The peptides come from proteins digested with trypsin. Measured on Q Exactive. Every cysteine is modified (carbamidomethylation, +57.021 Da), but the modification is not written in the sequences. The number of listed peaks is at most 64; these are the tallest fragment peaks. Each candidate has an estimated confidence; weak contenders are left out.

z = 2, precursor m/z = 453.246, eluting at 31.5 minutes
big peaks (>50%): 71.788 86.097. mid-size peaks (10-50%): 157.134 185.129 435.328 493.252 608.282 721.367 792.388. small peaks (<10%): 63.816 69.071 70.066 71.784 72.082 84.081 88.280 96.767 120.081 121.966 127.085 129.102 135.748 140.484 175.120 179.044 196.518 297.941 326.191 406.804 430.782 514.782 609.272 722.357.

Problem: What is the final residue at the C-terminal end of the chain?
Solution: Residue: arginine (R).

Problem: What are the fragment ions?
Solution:
175.120	y1
493.252	y4
608.282	y5
721.367	y6
185.129	b2
157.134	a2
86.097	Imm-L/I
120.081	Imm-F

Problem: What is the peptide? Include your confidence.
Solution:
1. IAIDNGFR (firm, 99%)

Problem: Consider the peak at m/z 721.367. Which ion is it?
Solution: The annotation at m/z 721.367 is y6, which stands for the last 6 residues (IDNGFR), charge 1+.